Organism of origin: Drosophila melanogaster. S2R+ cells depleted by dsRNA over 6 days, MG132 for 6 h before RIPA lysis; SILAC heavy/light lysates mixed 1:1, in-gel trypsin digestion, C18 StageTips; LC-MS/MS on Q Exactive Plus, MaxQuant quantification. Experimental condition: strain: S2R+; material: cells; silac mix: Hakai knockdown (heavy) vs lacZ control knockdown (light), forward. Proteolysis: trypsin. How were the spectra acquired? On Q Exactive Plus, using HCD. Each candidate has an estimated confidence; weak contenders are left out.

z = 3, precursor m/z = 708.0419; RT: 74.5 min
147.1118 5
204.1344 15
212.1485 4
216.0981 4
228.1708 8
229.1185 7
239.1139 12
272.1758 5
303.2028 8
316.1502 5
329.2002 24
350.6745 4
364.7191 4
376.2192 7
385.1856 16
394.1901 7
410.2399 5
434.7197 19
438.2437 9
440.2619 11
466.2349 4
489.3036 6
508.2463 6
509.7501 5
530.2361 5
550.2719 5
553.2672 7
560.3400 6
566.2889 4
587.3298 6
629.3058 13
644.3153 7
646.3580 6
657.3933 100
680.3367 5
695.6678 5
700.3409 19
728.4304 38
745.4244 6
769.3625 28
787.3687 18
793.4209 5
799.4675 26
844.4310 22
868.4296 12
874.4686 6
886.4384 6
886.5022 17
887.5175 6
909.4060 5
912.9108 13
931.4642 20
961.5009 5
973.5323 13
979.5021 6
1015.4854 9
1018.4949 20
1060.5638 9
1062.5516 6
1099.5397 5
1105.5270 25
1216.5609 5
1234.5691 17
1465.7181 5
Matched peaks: 147.1118 is y1; 376.2192 is y3; 489.3036 is y4; 560.3400 is y5; 657.3933 is y6; 329.2002 is y6++; 728.4304 is y7; 364.7191 is y7++; 799.4675 is y8; 886.5022 is y9; 973.5323 is y10; 1060.5638 is y11; 228.1708 is b2; 646.3580 is b6; 745.4244 is b7; 874.4686 is b8; 961.5009 is b9; 1062.5516 is b10; 1465.7181 is b15; 680.3367 is y14-H2O++; 566.2889 is b11-H2O++; 979.5021 is b20-H2O++; 229.1185 is int VE; 316.1502 is int VES; 410.2399 is int PAIQ
Ranked matches:
  VKVN(+0.98)GFVESTSSSAAPAIQTK: 0.95
Modified residues: deamidation on N4; Theoretical neutral mass: 2121.0954 Da; Precursor mass error: +4.0 ppm; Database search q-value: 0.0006